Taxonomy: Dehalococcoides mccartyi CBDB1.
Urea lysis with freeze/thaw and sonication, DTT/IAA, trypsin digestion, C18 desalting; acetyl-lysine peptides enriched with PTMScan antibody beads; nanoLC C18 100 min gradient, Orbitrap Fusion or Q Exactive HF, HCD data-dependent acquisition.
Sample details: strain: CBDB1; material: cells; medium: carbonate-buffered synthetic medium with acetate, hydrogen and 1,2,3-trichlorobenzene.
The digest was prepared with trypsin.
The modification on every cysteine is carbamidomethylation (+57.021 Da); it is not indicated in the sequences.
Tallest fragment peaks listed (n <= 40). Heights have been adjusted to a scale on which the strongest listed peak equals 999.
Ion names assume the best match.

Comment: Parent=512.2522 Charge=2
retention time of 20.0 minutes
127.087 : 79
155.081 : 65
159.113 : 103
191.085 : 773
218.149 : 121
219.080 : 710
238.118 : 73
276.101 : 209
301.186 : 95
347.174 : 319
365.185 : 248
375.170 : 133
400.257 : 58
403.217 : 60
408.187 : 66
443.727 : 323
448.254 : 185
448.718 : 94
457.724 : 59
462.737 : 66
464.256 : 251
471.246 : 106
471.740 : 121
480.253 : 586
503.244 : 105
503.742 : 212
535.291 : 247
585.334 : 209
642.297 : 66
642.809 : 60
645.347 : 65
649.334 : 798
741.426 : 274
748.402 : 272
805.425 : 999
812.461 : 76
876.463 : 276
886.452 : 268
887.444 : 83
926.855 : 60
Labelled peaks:
ion	m/z
y2	218.149
y3	365.185
y4	464.256
y5	535.291
y6	649.334
y7	748.402
y8	805.425
y8²⁺	403.217
y9	876.463
b2	219.080
b3	276.101
b4	375.170
y3-CH4SO	301.186
y3-H2O	347.174
y4-CH4SO	400.257
y6-CH4SO	585.334
y8-CH4SO	741.426
y9-CH4SO	812.461
b2-CH4SO	155.081
b7-NH3	642.297
a2	191.085
p-CH4SO²⁺	480.253
p-H2O²⁺	503.244
p-NH3²⁺	503.742
Possible peptides:
#1 M[Oxidation]AGVNAVM[Oxidation]AK	99%
Formula: C41H74N12O14S2 | Theoretical neutral mass: 1022.4889 Da | Matched intensity: 80% | Bonds covered: 8 of 9 | Source protein: 3-isopropylmalate dehydratase small subunit (leuD, A0A916KLY0) | Species: Dehalococcoides mccartyi | Observed mass: 1022.490 Da | Residues the ladder does not order: A9-K10